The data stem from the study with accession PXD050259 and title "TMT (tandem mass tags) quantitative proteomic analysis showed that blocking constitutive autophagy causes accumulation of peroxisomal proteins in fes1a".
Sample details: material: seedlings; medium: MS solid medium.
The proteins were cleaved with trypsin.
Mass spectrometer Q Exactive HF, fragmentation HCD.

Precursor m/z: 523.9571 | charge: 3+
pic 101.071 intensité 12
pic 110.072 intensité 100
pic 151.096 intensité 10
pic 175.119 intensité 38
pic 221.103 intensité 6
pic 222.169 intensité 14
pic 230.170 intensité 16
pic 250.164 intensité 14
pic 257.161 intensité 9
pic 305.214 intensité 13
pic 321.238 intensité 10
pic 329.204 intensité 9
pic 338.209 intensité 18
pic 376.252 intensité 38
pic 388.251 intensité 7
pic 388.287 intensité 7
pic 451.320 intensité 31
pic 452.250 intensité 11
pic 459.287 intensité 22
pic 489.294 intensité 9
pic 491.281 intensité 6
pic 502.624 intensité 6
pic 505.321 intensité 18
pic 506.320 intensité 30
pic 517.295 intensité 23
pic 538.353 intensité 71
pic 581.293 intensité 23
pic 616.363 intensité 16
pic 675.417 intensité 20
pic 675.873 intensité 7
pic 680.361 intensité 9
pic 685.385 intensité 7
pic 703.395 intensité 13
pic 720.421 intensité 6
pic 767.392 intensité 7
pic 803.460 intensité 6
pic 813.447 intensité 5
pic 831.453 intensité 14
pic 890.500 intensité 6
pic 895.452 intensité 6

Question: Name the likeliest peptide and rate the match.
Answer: [+304.2071]-M[+15.9949]EVSQHSK[+304.2071]
Certainty: 0.99

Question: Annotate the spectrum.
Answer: 451.320 -> y1+, 538.353 -> y2+, 675.417 -> y3+, 338.209 -> y3++, 890.500 -> y5+, 452.250 -> b1+, 581.293 -> b2+, 680.361 -> b3+, 767.392 -> b4+, 895.452 -> b5+, 329.204 -> y3-H2O++, 517.295 -> b2-CH4SO+, 616.363 -> b3-CH4SO+, 703.395 -> b4-CH4SO+, 831.453 -> b5-CH4SO+, 502.624 -> prec-CH4SO+++, 101.071 -> immonium Q, 110.072 -> immonium H, 305.214 -> whole tag

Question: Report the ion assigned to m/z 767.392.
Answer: Peak at m/z 767.392, assigned b4+: the first 4 residues (MEVS), charge 1+.

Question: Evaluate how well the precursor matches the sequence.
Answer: By calculation the m/z is 523.9565, which means an error of +1.1 ppm.